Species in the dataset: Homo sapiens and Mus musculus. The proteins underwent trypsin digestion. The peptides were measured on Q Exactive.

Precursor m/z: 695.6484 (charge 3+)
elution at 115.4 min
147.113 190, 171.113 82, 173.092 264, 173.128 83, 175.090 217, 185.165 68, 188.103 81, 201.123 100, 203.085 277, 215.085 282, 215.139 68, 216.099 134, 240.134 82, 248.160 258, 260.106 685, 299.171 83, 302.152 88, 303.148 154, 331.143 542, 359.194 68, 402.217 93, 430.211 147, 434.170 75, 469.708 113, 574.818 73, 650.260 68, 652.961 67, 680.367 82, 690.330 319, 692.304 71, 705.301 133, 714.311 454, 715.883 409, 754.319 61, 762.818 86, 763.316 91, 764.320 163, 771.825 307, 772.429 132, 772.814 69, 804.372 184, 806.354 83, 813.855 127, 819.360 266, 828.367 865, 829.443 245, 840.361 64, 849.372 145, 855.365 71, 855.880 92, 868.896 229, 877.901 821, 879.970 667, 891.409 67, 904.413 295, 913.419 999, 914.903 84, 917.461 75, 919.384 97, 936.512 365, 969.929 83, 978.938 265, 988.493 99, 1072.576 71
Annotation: 147.113 = y1+ +K, 248.160 = y2+ +T, 690.330 = y6+, 804.372 = y7+ +N, 917.461 = y8+ +I, 988.493 = y9+ +A, 771.825 = y14++, 828.367 = y15++ +I, 877.901 = y16++ +V, 913.419 = y17++ +A, 978.938 = y18++ +M, 652.961 = y18+++, 260.106 = b3+ +GAM, 331.143 = b4+ +A, 430.211 = b5+ +V, 359.194 = y3-H2O+, 762.818 = y14-H2O++, 763.316 = y14-NH3++, 819.360 = y15-H2O++, 868.896 = y16-H2O++, 904.413 = y17-H2O++, 969.929 = y18-H2O++, 303.148 = a4+, 402.217 = a5+, 171.113 = internal AV, 175.090 = internal AM-CO, 203.085 = internal AM, 299.171 = internal AIN, 302.152 = internal MAV
Possible sequences:
#1 GAMAVIDGNVMAINPSEETK plus a calcium ion in place of two protons (+37.947 Da), site not determined	strong, 90%
Observed mass: 2083.923 Da